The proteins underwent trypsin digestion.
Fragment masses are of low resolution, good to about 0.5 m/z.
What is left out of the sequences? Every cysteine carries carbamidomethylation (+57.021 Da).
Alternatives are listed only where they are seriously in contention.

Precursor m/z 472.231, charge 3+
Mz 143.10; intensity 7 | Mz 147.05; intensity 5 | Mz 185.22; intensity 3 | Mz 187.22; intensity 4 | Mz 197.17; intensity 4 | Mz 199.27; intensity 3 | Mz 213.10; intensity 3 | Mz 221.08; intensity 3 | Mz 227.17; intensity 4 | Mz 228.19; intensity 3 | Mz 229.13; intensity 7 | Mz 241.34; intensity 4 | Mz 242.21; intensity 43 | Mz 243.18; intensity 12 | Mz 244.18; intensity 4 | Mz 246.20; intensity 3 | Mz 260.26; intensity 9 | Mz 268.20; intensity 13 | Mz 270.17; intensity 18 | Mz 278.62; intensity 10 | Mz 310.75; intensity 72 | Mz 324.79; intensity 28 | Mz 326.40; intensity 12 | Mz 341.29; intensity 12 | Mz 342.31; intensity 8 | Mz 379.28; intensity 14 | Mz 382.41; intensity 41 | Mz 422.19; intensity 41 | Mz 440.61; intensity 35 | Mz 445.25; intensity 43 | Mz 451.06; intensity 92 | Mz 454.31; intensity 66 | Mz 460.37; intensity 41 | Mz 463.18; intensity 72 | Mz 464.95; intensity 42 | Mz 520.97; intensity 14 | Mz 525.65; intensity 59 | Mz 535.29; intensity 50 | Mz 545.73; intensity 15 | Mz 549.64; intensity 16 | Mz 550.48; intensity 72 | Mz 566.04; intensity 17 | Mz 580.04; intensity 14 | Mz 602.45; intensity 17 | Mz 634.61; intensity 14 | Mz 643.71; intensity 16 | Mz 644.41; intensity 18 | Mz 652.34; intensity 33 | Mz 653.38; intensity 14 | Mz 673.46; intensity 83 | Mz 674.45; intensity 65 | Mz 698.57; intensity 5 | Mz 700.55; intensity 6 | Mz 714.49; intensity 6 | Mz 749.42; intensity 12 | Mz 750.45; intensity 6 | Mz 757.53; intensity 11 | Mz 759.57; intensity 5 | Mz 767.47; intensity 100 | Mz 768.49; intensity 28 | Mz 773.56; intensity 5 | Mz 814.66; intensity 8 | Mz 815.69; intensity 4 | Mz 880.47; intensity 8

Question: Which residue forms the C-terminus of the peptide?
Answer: Lysine, symbol K.

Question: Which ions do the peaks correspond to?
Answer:
b2^2: 143.10
y1: 147.05
b4^2: 268.20
b5^2: 324.79
b6^2: 382.41
b3 or y3: 422.19
y7^2: 440.61
b4: 535.29
y9^2: 566.04
y10^2 or b10^2: 634.61
y5: 652.34
y5 M+1: 653.38
y6: 767.47
y6 M+1: 768.49
y7: 880.47

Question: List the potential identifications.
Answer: M(+15.99)HHLIDTEQFK
Reliability: 95%
Other possibilities: none found

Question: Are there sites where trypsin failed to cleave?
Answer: None present.